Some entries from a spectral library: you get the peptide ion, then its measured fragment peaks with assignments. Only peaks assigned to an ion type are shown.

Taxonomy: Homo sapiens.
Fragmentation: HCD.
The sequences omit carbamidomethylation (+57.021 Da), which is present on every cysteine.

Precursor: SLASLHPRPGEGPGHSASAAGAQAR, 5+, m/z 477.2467
* 110.071[21] (immonium H)
* 159.076[5] (int AS)
* 173.128[100] (a2)
* 175.119[11] (y1)
* 201.123[21] (b2)
* 246.156[20] (y2)
* 272.160[4] (b3)
* 357.187[15] (y3-NH3)
* 374.214[41] (y3)
* 409.218[10] (int ASLH)
* 445.251[15] (y4)
* 485.245[9] (y5-NH3)
* 498.590[6] (b15+++)
* 502.272[66] (y5)
* 507.582[17] (y17+++)
* 527.601[9] (b16+++)
* 551.280[8] (b17+++)
* 573.310[30] (y6)
* 580.291[21] (b18+++)
* 591.962[23] (y19+++)
* 603.970[7] (b19+++)
* 609.334[6] (b6)
* 627.649[5] (b20+++)
* 637.648[8] (y20+++)
* 644.346[15] (y7)
* 646.656[6] (b21+++)
* 731.377[31] (y8)
* 760.868[10] (y17++)
* 802.415[11] (y9)
* 889.447[9] (y10)
Certainty: 99%

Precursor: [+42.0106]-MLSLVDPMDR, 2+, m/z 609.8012
* 146.065[3] (a1)
* 173.130[9] (int LS-CO)
* 174.059[8] (b1)
* 175.121[15] (y1)
* 183.114[5] (int LS-H2O)
* 185.166[2] (int LV-CO)
* 201.125[10] (int LS)
* 213.159[2] (int LV)
* 287.144[15] (b2)
* 346.185[2] (a3)
* 356.167[46] (b3-H2O)
* 374.177[8] (b3)
* 421.188[2] (y3)
* 469.251[13] (b4-H2O)
* 501.215[4] (y4-NH3)
* 518.244[100] (y4)
* 633.270[19] (y5)
* 732.341[40] (y6)
* 845.425[16] (y7)
* 914.452[3] (y8-H2O)
* 932.461[32] (y8)
Certainty: 99%

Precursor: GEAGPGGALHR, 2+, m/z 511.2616
* 110.071[2] (immonium H)
* 127.086[9] (int GP-CO)
* 129.066[1] (int AG)
* 155.081[9] (int GP)
* 159.076[19] (a2)
* 175.118[19] (y1)
* 183.076[2] (int EA-H2O)
* 186.087[2] (int GGA)
* 187.071[39] (b2)
* 201.085[2] (int EA)
* 212.102[3] (int GPG)
* 240.097[2] (b3-H2O)
* 258.108[8] (b3)
* 269.124[3] (int GPGG)
* 287.134[2] (a4)
* 305.674[4] (y6++)
* 312.177[13] (y2)
* 315.128[4] (b4)
* 354.200[100] (y7++)
* 382.711[50] (y8++)
* 418.230[17] (y9++)
* 425.261[13] (y3)
* 473.746[4] (y10-H2O++)
* 496.295[9] (y4)
* 553.320[26] (y5)
* 610.340[54] (y6)
* 690.369[3] (y7-NH3)
* 707.393[81] (y7)
* 764.413[41] (y8)
* 835.454[24] (y9)
Certainty: 99%

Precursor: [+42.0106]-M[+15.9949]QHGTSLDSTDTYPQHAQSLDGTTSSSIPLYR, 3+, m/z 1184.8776
* 110.071[100] (immonium H)
* 136.075[33] (immonium Y)
* 175.118[45] (y1)
* 190.053[31] (b1)
* 195.088[7] (int HG)
* 209.103[18] (int HA)
* 226.118[19] (int PQ)
* 318.111[8] (b2)
* 337.161[9] (int QHA)
* 338.183[8] (y2)
* 363.176[26] (int PQH)
* 391.171[20] (b3-CH4SO)
* 427.174[30] (a3)
* 434.214[9] (int PQHA)
* 448.192[13] (b4-CH4SO)
* 455.168[32] (b3)
* 512.191[14] (b4)
* 531.292[15] (y4-NH3)
* 548.318[80] (y4)
* 549.240[9] (b5-CH4SO)
* 562.272[17] (int PQHAQ)
* 613.238[15] (b5)
* 661.400[7] (y5)
* 700.271[7] (b6)
* 748.434[9] (y6)
* 813.352[10] (b7)
* 835.465[10] (y7)
* 864.384[16] (b8-CH4SO)
* 922.504[15] (y8)
* 928.377[16] (b8)
* 1023.545[12] (y9)
* 1181.612[70] (y11)
* 1231.480[17] (b11)
* 1296.638[33] (y12)
* 1314.514[11] (b12-H2O)
* 1332.522[12] (b12)
* 1409.722[17] (y13)
* 1431.593[13] (b13-CH4SO)
* 1477.583[15] (b13-H2O)
* 1495.600[16] (b13)
* 1496.754[37] (y14)
* 1624.813[37] (y15)
* 1656.699[9] (b15-CH4SO)
* 1695.850[31] (y16)
Certainty: 99%